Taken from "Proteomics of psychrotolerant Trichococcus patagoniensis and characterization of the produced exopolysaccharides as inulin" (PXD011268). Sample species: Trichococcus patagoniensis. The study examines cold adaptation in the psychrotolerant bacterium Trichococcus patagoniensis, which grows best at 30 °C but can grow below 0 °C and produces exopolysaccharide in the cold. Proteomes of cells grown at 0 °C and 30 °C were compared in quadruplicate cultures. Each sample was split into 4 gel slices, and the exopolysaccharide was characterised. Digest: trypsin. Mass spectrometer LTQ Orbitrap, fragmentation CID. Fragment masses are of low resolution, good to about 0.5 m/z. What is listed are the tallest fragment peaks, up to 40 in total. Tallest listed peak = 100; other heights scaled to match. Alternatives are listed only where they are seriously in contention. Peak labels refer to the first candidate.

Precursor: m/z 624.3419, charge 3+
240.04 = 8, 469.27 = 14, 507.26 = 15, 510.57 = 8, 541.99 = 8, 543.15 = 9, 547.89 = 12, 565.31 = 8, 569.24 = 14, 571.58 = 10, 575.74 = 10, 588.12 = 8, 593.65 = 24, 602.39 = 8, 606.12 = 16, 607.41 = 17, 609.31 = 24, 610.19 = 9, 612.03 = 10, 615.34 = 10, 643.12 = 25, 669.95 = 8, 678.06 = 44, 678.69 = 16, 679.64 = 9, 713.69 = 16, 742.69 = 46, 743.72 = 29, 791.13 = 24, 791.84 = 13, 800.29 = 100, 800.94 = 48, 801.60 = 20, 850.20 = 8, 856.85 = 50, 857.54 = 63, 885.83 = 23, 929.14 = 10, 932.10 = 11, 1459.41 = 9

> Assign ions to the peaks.
543.15	b12^2
569.24	b6-18
575.74	b17^3
593.65	y11^2
643.12	y12^2
678.06	y13^2
742.69	y14^2
800.29	y15^2
856.85	y16^2
857.54	y7
885.83	y17^2

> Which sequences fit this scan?
1) TGLDEAVVTGAAFINKHK | 0.99

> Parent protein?
Acetyl-coenzyme A carboxylase carboxyl transferase subunit beta (accD, A0A2T5IKG7), residues 106 to 123.

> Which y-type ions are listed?
y7, y11, y12, y13, y14, y15, y16 and y17.

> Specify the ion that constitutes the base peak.
Ion y15^2 is the peak at m/z 800.29: the last 15 residues (DEAVVTGAAFINKHK), charge 2+.